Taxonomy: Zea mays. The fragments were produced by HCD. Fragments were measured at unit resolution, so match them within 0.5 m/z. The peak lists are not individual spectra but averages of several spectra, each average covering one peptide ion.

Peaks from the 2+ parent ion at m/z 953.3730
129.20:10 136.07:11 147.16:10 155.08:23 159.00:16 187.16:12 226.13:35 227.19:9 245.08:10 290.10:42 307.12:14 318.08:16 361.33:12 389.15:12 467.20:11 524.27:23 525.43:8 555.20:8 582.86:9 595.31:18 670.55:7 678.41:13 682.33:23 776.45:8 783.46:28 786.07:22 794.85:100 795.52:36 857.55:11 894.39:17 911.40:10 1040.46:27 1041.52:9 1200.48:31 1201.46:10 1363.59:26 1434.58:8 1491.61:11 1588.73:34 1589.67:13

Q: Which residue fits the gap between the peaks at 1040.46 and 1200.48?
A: Taking the difference yields 160.02, in agreement with cysteine (C) with carbamidomethylation, residue mass 160.03.

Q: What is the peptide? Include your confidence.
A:
#1 MWPGAYC[+57.0215]EQTSAGC[+57.0215]C[+57.0215]K | 0.99

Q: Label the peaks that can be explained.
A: y1 at 147.16 | y2 at 307.12 | y3 at 467.20 | y4 at 524.27 | y5 at 595.31 | y6 at 682.33 | y7 at 783.46 | y8 at 911.40 | y9 at 1040.46 | y10 at 1200.48 | y11 at 1363.59 | y12 at 1434.58 | y13 at 1491.61 | y14 at 1588.73 | y14^2 at 794.85 | b2 at 318.08 | y1-H2O at 129.20 | y8-NH3 at 894.39 | y14-H2O^2 at 786.07 | a2 at 290.10 | a6 at 678.41 | immonium Y at 136.07 | immonium W at 159.00 | y4 iso1 at 525.43 | y9 iso1 at 1041.52 | y10 iso1 at 1201.46 | y14 iso1 at 1589.67

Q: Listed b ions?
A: b2.

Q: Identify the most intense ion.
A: mz=794.85; ion=y14^2; description=the last 14 residues (PGAYCEQTSAGCCK), charge 2+

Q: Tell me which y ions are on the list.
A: y1, y2, y3, y4, y5, y6, y7, y8, y9, y10, y11, y12, y13 and y14.